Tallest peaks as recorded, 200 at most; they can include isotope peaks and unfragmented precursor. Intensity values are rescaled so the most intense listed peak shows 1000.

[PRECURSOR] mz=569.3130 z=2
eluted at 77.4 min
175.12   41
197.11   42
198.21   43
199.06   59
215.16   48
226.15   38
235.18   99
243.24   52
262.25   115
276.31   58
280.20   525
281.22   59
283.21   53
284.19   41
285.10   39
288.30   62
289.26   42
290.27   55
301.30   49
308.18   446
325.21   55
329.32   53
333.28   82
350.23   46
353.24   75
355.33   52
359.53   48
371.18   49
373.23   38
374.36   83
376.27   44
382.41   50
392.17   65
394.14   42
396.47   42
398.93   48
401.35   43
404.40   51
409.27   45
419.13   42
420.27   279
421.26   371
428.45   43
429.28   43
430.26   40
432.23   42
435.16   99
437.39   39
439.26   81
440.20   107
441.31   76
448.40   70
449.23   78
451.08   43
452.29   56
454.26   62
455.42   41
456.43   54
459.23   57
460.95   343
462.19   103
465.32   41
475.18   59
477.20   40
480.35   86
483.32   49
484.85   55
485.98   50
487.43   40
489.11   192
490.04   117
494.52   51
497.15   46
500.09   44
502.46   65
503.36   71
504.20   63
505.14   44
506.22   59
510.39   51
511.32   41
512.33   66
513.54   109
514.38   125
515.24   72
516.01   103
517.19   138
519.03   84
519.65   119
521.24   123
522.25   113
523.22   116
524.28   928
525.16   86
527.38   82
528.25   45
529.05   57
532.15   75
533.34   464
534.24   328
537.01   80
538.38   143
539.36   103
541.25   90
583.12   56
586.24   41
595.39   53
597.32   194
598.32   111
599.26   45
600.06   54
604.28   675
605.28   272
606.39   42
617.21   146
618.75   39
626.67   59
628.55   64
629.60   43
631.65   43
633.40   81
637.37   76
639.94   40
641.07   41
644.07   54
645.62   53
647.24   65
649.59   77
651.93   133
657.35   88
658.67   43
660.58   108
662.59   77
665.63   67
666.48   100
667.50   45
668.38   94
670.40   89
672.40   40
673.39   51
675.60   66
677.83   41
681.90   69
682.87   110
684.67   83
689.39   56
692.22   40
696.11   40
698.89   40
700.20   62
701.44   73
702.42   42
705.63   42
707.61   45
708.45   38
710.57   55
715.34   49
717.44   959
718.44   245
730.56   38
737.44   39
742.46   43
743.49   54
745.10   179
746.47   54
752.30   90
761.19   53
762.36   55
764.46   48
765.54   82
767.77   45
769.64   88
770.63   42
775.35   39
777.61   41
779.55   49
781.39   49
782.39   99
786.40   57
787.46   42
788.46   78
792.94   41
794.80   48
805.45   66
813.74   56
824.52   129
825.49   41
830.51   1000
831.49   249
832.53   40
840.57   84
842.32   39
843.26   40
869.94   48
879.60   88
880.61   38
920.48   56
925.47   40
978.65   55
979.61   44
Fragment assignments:
* 333.28 = y3
* 420.27 = y4
* 533.34 = y5
* 604.28 = y6
* 717.44 = y7
* 830.51 = y8
* 308.18 = b2
* 421.26 = b3
* 805.45 = b7
* 280.20 = a2
* 831.49 = y8 isotope
Putative peptide: [Carbamidomethyl]-SYLIAISGEK, probability 65%

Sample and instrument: organism=Arabidopsis thaliana. Conditions of this sample: strain: Col-0; material: whole seedlings; genotype: wild type; treatment: GFP-Trap pull-down; time: 2 weeks; medium: half-strength MS agar; extract: GFP-Trap co-immunoprecipitate, in-gel trypsin digest. The digesting enzyme was trypsin. Peptides were fragmented with CID and the spectra were recorded on LTQ Orbitrap Velos. MS2 resolution: low (0.5 m/z tolerance).